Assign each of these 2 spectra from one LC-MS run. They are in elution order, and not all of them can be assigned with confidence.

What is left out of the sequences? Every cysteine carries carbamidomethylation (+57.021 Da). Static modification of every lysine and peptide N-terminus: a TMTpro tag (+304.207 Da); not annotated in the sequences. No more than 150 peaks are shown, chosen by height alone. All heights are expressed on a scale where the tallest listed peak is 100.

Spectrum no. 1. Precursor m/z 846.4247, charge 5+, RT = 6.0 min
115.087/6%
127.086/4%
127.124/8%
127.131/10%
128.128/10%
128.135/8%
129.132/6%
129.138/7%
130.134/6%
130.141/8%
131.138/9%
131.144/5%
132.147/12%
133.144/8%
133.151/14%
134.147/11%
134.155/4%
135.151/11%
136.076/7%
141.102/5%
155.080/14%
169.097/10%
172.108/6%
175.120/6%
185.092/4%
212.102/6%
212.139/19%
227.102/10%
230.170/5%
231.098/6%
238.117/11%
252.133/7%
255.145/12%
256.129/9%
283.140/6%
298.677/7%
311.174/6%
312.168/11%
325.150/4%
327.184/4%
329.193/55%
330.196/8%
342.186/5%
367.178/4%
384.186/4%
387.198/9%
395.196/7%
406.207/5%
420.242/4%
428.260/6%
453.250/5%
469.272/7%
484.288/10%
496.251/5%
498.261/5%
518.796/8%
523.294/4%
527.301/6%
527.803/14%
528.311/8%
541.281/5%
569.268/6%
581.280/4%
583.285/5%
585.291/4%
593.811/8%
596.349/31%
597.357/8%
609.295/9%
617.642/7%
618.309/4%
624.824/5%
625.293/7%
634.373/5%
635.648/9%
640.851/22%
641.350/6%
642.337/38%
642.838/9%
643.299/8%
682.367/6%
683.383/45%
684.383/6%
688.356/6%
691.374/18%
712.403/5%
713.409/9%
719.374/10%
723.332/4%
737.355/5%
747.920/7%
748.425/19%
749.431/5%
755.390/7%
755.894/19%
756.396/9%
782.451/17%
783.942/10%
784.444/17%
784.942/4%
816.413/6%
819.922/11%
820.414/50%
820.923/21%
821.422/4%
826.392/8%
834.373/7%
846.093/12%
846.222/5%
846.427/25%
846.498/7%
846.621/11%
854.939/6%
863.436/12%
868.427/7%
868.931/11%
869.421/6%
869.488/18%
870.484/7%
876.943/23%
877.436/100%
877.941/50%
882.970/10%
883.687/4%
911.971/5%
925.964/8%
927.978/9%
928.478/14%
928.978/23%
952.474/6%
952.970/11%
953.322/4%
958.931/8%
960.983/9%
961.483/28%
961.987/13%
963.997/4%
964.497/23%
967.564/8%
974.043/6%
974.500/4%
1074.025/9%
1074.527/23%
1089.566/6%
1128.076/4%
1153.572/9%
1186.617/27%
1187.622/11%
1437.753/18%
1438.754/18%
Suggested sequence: DKDSPETEENPAPEPRSATEPGPPGYSVSPAVPGR via the M+2 peak - very high, 98%
Assignments: int(PG-CO) = 127.09, tag reporter = 127.12, tag reporter = 127.13, tag reporter = 128.13, tag reporter = 128.14, tag reporter = 129.13, tag reporter = 129.14, tag reporter = 130.13, tag reporter = 130.14, tag reporter = 131.14, tag reporter = 131.14, tag reporter = 132.15, tag reporter = 133.14, tag reporter = 133.15, tag reporter = 134.15, tag reporter = 134.16, tag reporter = 135.15, immonium Y = 136.08, int(PA-CO) = 141.10, int(PG) = 155.08, int(PA) = 169.10, y_1 = 175.12, int(SP) = 185.09, int(NP) = 212.10, int(PE) = 227.10, int(ET) = 231.10, int(SPA-H2O) = 238.12, int(PGP) = 252.13, int(SPA) = 256.13, int(NPA) = 283.14, y_6²⁺ = 298.68, y_3-NH3 = 312.17, y_3 = 329.19, y_3+i = 330.20, int(PGPPG) = 406.21, b_1 = 420.24, y_4 = 428.26, b_3²⁺ = 484.29, b_4-H2O²⁺ = 518.80, b_4²⁺ = 527.80, int(PGPPGY) = 569.27, y_12²⁺ = 593.81, y_6 = 596.35, y_6+i = 597.36, b_6²⁺ = 640.85, b_6²⁺+i = 641.35, y_13²⁺ = 642.34, y_13²⁺+i = 642.84, b_7-H2O²⁺ = 682.37, y_7 = 683.38, y_7+i = 684.38, b_7²⁺ = 691.37, y_15²⁺ = 719.37, b_8²⁺ = 755.89, b_8²⁺+i = 756.40, y_8 = 782.45, b_9²⁺ = 820.41, b_9²⁺+i = 820.92, b_9²⁺+2i = 821.42, b_10-H2O²⁺ = 868.43, b_10-NH3²⁺ = 868.93, y_9 = 869.49, y_9+i = 870.48, b_10²⁺ = 877.44, b_10²⁺+i = 877.94, b_11²⁺ = 925.96, b_12-H2O²⁺ = 952.47, b_12-NH3²⁺ = 952.97, b_12²⁺ = 961.48, b_12²⁺+i = 961.99, b_3 = 967.56, b_14²⁺ = 1074.53, y_11 = 1089.57, y_12 = 1186.62, y_12+i = 1187.62, y_15 = 1437.75, y_15+i = 1438.75

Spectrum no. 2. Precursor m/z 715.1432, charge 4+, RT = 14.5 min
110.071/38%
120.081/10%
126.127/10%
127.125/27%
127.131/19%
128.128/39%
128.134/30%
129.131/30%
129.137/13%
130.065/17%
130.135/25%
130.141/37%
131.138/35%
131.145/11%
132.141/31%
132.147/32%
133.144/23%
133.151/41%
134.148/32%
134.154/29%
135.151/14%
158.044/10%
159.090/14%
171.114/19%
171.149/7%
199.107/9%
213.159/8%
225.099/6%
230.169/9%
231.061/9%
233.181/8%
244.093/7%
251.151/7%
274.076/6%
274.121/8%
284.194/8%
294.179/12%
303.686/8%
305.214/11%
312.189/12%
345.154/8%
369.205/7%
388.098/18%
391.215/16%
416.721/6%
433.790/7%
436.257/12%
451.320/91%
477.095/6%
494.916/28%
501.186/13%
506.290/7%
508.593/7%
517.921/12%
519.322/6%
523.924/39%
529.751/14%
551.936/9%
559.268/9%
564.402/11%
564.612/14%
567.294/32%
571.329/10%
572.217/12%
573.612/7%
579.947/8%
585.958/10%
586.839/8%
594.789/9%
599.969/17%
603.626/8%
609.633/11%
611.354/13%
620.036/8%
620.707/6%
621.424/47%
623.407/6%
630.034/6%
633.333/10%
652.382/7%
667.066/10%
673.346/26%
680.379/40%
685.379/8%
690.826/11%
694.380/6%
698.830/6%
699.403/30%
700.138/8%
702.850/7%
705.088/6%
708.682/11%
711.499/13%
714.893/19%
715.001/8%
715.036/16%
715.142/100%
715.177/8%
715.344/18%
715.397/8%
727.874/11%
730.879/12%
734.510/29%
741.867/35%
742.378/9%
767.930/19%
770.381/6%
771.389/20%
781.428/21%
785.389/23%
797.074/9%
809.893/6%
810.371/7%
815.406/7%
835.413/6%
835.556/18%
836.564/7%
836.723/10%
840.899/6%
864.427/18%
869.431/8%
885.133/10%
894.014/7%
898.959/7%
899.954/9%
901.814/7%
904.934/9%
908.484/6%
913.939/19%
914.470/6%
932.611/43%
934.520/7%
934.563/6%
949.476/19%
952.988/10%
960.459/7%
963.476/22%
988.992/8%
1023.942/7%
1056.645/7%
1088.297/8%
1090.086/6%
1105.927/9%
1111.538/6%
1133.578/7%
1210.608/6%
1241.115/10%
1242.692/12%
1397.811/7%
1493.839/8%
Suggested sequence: unidentified

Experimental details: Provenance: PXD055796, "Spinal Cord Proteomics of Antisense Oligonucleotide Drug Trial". Material from Homo sapiens was analysed. Recorded for this sample: run type: fraction series; material: spinal cord tissue; extract: high-pH reversed-phase peptide fraction; fraction: 43. The protease used was trypsin. For these measurements the instrument was Orbitrap Astral and fragmentation was done by HCD.